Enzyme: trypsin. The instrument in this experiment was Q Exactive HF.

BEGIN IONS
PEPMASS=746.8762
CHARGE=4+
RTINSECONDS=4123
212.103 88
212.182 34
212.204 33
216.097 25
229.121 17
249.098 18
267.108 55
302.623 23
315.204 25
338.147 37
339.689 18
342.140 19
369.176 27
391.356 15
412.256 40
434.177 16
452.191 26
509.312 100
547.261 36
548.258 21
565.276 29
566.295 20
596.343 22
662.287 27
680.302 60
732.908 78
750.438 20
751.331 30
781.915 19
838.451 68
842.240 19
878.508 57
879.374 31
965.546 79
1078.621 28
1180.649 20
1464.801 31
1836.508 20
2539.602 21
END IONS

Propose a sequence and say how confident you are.
  EHANIDAQSGSQAPNPSTTISPGKSPPPAK (99%)

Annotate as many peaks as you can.
315.204 [y3]; 412.256 [y4]; 509.312 [y5]; 596.343 [y6]; 878.508 [y9]; 965.546 [y10]; 1078.621 [y11]; 1464.801 [y15]; 732.908 [y15++]; 838.451 [y17++]; 267.108 [b2]; 338.147 [b3]; 452.191 [b4]; 565.276 [b5]; 680.302 [b6]; 751.331 [b7]; 249.098 [b2-H2O]; 434.177 [b4-H2O]; 547.261 [b5-H2O]; 662.287 [b6-H2O]; 212.103 [internal-PN]; 216.097 [internal-QS]; 229.121 [internal-ID]

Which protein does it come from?
NAD-dependent protein deacetylase sirtuin-2 (Sirt2, Q8VDQ8), residues 348 to 377.

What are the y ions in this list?
y3, y4, y5, y6, y9, y10, y11, y15 and y17.